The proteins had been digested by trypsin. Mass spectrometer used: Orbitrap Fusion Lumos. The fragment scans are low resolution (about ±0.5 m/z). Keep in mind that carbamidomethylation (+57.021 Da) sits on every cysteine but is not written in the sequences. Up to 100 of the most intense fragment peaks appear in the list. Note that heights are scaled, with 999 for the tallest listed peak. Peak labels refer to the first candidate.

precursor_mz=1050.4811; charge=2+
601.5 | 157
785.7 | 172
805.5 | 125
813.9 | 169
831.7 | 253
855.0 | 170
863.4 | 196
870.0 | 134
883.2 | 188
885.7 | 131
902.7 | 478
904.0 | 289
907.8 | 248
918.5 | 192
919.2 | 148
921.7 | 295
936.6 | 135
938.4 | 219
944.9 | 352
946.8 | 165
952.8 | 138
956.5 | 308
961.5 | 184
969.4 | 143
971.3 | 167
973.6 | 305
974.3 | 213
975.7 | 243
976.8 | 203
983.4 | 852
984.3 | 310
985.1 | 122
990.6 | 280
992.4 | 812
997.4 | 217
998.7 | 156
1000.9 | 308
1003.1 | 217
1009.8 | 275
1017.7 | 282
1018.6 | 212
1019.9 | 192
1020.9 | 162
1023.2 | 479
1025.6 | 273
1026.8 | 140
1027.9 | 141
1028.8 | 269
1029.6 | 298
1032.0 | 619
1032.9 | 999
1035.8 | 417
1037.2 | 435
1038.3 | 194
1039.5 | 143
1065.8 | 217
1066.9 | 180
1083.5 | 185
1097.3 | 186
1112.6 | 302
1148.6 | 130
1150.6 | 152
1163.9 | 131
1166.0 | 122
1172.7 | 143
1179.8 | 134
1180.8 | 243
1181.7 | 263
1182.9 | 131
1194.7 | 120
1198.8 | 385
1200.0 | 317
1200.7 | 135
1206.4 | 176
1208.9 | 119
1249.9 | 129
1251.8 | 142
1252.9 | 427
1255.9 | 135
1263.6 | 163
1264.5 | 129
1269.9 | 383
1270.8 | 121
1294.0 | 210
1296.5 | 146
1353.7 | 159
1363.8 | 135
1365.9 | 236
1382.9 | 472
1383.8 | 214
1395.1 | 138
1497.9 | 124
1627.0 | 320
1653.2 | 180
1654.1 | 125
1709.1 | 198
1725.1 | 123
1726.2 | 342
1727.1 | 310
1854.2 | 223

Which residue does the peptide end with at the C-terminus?
Valine, symbol V.

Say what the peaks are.
831.7 y7 | 902.7 y8 +A | 1065.8 y9 +Y | 1179.8 y10 +N | 1294.0 y11 +N | 1395.1 y12 +T | 921.7 b9 | 1035.8 b10 +N | 1198.8 b11 +Y | 1269.9 b12 +A | 1382.9 b13 +L | 1497.9 b14 +D | 1627.0 b15 +E | 1726.2 b16 +V | 1854.2 b17 +Q | 885.7 y8-NH3 | 601.5 b6-H2O | 1017.7 b10-H2O | 1180.8 b11-H2O | 1181.7 b11-NH3 | 1251.8 b12-H2O | 1365.9 b13-NH3 | 1018.6 b10-H2O isotope | 1066.9 y9 isotope | 1182.9 b11-NH3 isotope | 1200.0 b11 isotope | 1270.8 b12 isotope | 1383.8 b13 isotope | 1727.1 b16 isotope

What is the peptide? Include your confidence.
VNYAGNSTNNYALDEVQEV, confident

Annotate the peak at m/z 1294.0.
The peak at m/z 1294.0 is the ion y11, which here means the last 11 residues (NNYALDEVQEV), charge 1+.

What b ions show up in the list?
b9, b10, b11, b12, b13, b14, b15, b16 and b17.

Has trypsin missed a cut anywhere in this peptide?
No missed sites.

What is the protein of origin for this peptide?
Photosystem I reaction center subunit IV (SELMODRAFT_49753, D8S8J0), residues 58 to 76.